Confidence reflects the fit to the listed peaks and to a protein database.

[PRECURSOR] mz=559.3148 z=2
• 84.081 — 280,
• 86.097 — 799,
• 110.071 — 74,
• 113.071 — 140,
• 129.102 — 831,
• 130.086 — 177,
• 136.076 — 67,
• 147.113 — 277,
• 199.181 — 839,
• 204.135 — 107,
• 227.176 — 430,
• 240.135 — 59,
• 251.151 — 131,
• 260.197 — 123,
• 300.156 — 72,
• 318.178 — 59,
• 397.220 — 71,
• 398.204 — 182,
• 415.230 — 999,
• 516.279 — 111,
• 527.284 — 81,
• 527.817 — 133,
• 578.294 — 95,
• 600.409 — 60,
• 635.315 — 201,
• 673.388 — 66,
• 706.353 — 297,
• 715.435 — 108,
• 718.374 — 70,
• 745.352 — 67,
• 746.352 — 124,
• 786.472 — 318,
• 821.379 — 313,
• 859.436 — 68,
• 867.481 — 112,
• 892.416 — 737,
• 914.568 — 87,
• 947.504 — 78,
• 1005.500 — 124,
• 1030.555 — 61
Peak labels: nothing assigned
Candidate: no reliable match

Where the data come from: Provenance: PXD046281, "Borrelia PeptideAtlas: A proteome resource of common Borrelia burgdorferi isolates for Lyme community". The biological material was derived from Borreliella burgdorferi. Sample details: run type: fraction series; strain: B31-5A4; extract: total proteome, high pH reversed-phase fractionation; fraction: fraction 2.